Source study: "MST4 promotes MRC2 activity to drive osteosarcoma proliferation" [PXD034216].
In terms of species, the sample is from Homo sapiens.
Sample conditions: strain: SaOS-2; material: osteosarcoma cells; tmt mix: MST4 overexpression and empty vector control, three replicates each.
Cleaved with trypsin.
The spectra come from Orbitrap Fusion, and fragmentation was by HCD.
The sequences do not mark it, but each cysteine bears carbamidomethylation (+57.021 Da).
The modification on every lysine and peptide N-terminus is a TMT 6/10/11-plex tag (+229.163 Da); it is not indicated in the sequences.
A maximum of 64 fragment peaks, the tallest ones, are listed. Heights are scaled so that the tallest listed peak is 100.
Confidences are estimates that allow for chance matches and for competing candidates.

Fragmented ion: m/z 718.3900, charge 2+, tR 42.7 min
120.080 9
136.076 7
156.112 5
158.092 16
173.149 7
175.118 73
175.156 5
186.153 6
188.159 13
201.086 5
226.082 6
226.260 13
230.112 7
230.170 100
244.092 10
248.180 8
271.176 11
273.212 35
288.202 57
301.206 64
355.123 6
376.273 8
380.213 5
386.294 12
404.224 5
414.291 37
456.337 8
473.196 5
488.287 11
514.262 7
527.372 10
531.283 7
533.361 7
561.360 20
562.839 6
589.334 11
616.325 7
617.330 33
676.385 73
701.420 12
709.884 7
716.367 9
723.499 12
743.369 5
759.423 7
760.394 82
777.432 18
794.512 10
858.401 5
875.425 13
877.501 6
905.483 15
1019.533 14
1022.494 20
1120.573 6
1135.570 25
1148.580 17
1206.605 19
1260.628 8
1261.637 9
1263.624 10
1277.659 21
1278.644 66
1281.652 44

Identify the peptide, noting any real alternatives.
#1 ALFDTQNELR (99%)

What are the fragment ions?
120.08 immonium F | 158.09 y1-NH3 | 175.12 y1 | 226.08 NE-H2O internal | 230.11 TQ internal | 230.17 cleaved tag | 244.09 NE internal | 271.18 y2-NH3 | 273.21 a1 | 288.20 y2 | 301.21 b1 | 386.29 a2 | 414.29 b2 | 473.20 TQNE internal | 514.26 y4-NH3 | 531.28 y4 | 533.36 a3 | 561.36 b3 | 676.39 b4 | 709.88 precursor-NH3^2+ | 743.37 y6-NH3 | 759.42 b5-H2O | 760.39 y6 | 777.43 b5 | 858.40 y7-NH3 | 875.43 y7 | 877.50 a6 | 905.48 b6 | 1019.53 b7 | 1022.49 y8 | 1120.57 a8 | 1135.57 y9 | 1148.58 b8

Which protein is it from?
Bifunctional heparan sulfate N-deacetylase/N-sulfotransferase 1 (NDST1, P52848), residues 337 to 346.

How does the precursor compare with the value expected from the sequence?
Taking 718.3908 as the calculated m/z, the error equals -1.1 ppm.

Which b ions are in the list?
b1, b2, b3, b4, b5, b6, b7 and b8.